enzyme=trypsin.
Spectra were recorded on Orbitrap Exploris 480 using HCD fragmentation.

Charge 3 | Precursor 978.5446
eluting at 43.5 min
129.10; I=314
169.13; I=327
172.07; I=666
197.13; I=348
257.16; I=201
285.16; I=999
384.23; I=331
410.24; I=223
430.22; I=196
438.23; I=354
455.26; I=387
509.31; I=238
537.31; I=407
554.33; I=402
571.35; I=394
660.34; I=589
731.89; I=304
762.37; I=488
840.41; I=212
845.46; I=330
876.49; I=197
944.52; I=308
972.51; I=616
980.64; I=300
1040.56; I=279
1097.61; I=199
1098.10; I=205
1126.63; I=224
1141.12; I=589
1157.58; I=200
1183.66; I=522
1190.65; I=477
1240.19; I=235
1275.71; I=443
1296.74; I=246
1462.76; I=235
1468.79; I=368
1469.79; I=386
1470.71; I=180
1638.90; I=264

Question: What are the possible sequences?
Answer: GNLVAVVSNGTAVLGLGDIGPLAGKPVMEGK, confident

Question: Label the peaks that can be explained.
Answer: 129.10 (y1-H2O), 169.13 (int(PV-CO)), 172.07 (b2), 197.13 (int(PV)), 257.16 (a3), 285.16 (b3), 384.23 (b4), 438.23 (b5-NH3), 455.26 (b5), 537.31 (b6-NH3), 554.33 (b6), 660.34 (y6), 845.46 (y8), 876.49 (y18^2), 1097.61 (y23^2), 1126.63 (y11), 1141.12 (y24^2), 1183.66 (y12), 1190.65 (y25^2), 1240.19 (y26^2), 1275.71 (y27^2), 1296.74 (y13), 1468.79 (y15), 1469.79 (y15 iso1), 1638.90 (y17)

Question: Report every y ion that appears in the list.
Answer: y6, y8, y11, y12, y13, y15, y17, y18, y23, y24, y25, y26 and y27.